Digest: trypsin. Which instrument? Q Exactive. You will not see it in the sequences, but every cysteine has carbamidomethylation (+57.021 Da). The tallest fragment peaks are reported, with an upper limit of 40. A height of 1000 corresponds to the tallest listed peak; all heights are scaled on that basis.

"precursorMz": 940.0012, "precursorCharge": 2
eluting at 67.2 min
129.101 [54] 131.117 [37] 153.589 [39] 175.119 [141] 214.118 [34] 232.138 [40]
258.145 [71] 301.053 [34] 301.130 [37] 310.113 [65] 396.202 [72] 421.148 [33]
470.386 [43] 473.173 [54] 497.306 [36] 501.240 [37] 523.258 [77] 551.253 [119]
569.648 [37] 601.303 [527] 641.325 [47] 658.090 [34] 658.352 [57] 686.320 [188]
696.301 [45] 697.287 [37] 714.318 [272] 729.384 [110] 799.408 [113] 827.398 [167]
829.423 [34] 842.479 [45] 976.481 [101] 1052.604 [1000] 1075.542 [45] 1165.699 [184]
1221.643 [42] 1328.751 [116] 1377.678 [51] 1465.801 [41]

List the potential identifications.
LQGDHYIPIIAPIGTDR
Match confidence: 99%

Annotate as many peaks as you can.
175.119: y1
301.130: internal HY
310.113: internal GDH
473.173: internal GDHY
523.258: a5
551.253: b5
641.325: y6-NH3
658.352: y6
686.320: a6
696.301: b6-H2O
697.287: b6-NH3
714.318: b6
729.384: y7
799.408: a7
827.398: b7
842.479: y8
1052.604: y10
1165.699: y11
1221.643: b11
1328.751: y12
1465.801: y13
Probably mixed in: SGLMNSNTVFLDPNTNR/2 at m/z 940.45, with b3 258.145, y5 601.303, y8 976.481, y9 1075.542, y12 1377.678